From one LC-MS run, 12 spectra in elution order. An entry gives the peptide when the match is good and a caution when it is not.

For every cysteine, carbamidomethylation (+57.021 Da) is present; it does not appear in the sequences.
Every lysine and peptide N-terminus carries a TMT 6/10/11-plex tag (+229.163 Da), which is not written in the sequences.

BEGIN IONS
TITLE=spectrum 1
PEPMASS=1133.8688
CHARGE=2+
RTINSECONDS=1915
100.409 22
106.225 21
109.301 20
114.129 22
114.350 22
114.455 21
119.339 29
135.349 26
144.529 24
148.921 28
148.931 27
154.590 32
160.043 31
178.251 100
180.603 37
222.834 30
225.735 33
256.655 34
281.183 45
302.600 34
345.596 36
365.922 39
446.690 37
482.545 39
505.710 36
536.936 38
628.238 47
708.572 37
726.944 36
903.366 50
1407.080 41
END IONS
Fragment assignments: none
Candidate: none found

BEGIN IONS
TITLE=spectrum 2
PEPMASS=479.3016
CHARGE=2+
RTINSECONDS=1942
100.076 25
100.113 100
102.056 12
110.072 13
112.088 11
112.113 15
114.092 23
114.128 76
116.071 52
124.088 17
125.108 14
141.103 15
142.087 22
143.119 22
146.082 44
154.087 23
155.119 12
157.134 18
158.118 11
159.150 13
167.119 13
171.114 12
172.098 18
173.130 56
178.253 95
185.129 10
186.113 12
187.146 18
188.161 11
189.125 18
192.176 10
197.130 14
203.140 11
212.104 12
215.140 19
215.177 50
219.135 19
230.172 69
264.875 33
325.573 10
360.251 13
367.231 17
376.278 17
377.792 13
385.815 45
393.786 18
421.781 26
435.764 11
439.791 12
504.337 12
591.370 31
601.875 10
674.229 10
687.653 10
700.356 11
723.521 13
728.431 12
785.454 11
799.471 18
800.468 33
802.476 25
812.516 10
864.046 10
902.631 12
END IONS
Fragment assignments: none
Candidate: unassigned

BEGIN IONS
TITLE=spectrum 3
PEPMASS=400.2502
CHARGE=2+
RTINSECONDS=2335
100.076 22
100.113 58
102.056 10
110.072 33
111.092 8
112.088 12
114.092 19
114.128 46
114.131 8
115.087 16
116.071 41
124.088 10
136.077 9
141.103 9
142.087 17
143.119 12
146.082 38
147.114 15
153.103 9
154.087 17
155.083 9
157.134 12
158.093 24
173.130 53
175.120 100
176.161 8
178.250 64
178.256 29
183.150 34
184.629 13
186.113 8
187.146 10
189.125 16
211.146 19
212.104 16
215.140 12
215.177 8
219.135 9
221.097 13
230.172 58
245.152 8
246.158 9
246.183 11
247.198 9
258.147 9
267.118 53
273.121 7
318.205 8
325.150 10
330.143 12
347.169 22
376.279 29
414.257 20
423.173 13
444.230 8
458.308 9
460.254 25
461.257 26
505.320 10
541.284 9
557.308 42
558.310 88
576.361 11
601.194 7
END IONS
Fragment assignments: none
Candidate: no reliable match

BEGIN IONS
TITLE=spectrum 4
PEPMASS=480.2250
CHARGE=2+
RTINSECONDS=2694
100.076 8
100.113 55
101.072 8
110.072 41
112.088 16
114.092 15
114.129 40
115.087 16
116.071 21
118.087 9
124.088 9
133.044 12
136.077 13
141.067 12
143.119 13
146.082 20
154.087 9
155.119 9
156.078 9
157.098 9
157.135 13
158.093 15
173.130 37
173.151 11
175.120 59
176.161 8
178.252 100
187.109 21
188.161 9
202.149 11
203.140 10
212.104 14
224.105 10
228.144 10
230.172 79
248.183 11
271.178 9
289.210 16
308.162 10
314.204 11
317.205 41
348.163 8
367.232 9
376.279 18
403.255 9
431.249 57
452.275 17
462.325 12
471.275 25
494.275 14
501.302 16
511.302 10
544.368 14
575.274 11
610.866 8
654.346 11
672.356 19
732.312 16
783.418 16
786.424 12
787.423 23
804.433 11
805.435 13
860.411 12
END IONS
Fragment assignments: none
Candidate: unassigned

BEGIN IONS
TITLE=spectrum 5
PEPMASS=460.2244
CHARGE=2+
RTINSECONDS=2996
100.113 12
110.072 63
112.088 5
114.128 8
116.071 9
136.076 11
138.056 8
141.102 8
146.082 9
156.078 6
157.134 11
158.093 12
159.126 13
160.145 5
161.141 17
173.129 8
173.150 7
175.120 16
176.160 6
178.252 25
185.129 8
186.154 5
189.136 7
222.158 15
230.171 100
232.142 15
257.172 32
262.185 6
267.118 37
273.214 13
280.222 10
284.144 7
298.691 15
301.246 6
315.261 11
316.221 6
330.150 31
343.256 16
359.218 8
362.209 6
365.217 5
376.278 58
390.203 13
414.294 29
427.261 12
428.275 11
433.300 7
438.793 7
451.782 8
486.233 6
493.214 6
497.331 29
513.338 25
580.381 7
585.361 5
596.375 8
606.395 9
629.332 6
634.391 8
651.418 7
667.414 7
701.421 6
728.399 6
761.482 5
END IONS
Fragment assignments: none
Candidate: not identified

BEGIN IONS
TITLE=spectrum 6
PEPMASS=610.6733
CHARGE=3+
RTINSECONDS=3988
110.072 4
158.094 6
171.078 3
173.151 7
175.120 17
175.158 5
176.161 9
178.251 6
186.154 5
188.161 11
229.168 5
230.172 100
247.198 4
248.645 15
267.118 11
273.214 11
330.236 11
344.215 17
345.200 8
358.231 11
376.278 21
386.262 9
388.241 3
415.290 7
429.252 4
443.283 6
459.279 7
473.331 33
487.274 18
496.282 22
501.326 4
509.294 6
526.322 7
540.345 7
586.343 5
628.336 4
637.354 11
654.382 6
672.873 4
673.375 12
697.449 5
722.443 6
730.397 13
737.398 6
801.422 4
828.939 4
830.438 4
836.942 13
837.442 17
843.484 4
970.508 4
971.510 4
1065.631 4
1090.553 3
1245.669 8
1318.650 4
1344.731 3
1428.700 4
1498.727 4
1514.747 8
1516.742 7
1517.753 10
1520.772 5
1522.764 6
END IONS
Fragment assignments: none
Candidate: none found

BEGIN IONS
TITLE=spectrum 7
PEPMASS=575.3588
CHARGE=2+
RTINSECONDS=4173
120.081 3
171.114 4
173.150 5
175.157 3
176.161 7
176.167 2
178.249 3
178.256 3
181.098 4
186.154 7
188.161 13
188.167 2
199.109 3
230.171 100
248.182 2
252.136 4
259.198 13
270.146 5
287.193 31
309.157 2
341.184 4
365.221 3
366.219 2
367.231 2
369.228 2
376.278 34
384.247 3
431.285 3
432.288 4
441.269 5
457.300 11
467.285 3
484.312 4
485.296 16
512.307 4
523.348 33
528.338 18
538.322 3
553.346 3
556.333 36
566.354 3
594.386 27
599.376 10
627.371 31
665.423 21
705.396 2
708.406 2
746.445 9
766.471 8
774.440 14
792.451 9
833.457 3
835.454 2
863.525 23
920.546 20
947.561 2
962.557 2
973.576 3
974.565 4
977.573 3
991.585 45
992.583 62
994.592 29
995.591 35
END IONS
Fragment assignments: none
Candidate: unidentified

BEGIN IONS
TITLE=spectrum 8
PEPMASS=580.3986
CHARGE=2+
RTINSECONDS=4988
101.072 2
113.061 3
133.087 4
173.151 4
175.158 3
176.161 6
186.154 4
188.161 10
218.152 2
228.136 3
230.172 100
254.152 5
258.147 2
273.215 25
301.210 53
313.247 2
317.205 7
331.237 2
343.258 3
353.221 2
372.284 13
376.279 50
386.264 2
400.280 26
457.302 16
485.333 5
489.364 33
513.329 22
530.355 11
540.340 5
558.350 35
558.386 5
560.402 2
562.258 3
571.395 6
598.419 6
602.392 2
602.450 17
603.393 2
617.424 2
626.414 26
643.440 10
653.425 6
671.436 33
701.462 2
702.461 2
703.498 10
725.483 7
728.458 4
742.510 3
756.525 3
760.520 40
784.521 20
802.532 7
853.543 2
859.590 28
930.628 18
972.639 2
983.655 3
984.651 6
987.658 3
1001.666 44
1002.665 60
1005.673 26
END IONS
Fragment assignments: 376.279 = y1 +K; 489.364 = y2 +L; 602.450 = y3 +L; 703.498 = y4 +T; 760.520 = y5 +G; 859.590 = y6 +V; 301.210 = b1 +A; 400.280 = b2 +V; 457.302 = b3 +G; 558.350 = b4 +T; 671.436 = b5 +L; 784.521 = b6 +L; 742.510 = y5-H2O; 540.340 = b4-H2O; 653.425 = b5-H2O; 273.215 = a1; 372.284 = a2; 530.355 = a4; 643.440 = a5; 756.525 = a6; 571.395 = prec-H2O²⁺; 258.147 = VGT internal; 230.172 = cleaved tag
Candidate: AVGTLLK
Certainty: 95%
PTMs: only the fixed ones
Calculated mass: 1158.7742 Da
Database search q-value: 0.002

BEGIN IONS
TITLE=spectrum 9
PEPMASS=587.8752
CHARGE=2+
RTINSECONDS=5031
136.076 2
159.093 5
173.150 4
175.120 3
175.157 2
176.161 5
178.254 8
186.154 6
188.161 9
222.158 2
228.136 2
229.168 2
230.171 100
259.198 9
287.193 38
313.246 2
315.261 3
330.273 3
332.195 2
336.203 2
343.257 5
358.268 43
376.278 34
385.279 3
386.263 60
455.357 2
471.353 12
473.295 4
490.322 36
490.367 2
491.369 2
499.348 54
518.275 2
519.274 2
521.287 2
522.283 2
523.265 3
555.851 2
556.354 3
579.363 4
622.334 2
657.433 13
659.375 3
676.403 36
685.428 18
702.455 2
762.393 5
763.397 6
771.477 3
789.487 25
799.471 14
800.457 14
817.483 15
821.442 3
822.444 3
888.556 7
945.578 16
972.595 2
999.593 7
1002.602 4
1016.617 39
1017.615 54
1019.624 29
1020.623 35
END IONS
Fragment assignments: none
Candidate: unknown

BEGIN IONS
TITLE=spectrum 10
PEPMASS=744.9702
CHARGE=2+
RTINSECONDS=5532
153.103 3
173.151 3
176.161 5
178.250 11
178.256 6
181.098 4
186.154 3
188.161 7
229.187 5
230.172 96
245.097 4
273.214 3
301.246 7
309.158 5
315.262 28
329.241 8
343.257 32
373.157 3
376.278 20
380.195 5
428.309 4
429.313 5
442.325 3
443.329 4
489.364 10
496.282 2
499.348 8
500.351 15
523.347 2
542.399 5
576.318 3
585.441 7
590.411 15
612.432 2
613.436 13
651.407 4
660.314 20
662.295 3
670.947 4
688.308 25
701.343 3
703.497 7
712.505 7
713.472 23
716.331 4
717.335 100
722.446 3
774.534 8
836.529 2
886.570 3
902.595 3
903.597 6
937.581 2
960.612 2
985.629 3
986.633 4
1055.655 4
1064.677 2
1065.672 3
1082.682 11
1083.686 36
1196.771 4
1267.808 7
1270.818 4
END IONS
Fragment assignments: 376.278 = y1 +K; 489.364 = y2 +L; 590.411 = y3 +T; 703.497 = y4 +L; 774.534 = y5 +A; 902.595 = y6 +Q; 343.257 = b1 +L; 985.629 = y7-CH4SO; 1082.682 = y8-CH4SO; 523.347 = b3-CH4SO; 651.407 = b4-CH4SO; 722.446 = b5-CH4SO; 315.262 = a1; 230.172 = cleaved tag
Candidate: LPM(ox)QALTLK
Certainty: 95%
PTMs: oxidation on M3
Calculated mass: 1487.9151 Da
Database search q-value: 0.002

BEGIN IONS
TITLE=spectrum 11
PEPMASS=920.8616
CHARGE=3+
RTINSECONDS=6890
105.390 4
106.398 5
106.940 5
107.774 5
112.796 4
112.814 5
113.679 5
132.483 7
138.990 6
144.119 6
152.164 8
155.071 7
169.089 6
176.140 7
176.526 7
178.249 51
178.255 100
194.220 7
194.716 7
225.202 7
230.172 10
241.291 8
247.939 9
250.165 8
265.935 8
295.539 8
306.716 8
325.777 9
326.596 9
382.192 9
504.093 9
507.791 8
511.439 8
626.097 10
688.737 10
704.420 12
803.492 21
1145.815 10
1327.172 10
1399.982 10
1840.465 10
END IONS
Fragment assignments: none
Candidate: not identified

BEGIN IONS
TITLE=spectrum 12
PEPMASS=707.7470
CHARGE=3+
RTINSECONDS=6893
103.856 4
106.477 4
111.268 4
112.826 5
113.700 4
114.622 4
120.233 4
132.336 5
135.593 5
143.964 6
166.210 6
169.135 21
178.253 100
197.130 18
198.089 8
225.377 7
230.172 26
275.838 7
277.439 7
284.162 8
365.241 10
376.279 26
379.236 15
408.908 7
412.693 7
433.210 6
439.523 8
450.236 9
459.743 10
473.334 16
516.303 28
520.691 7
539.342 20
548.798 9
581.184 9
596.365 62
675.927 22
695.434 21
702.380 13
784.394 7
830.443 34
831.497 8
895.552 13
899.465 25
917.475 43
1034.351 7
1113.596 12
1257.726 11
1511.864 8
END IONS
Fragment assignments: 376.279 = y1 +K; 539.342 = y2 +Y; 596.365 = y3 +G; 695.434 = y4 +V; 895.552 = y6 +SL; 516.303 = b3 +NAT; 702.380 = b4 +W; 830.443 = b5 +Q; 917.475 = b6 +S; 1113.596 = b8 +PV; 899.465 = b6-H2O; 169.135 = PV-CO internal; 197.130 = PV internal; 284.162 = SPV internal; 230.172 = cleaved tag
Candidate: NATWQSPVLSLVGYK
Certainty: 99%
PTMs: only the fixed ones
Calculated mass: 2120.2036 Da
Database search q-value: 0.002

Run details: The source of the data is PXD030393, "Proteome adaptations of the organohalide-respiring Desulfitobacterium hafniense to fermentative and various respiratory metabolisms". The specimen is from Desulfitobacterium hafniense DCB-2. Conditions of this sample: strain: DCB-2; material: cells; extract: OFF-Gel peptide fraction; fraction: 12. Proteins were proteolysed with trypsin. Mass spectrometer: Orbitrap Fusion Lumos. Fragmentation method: HCD.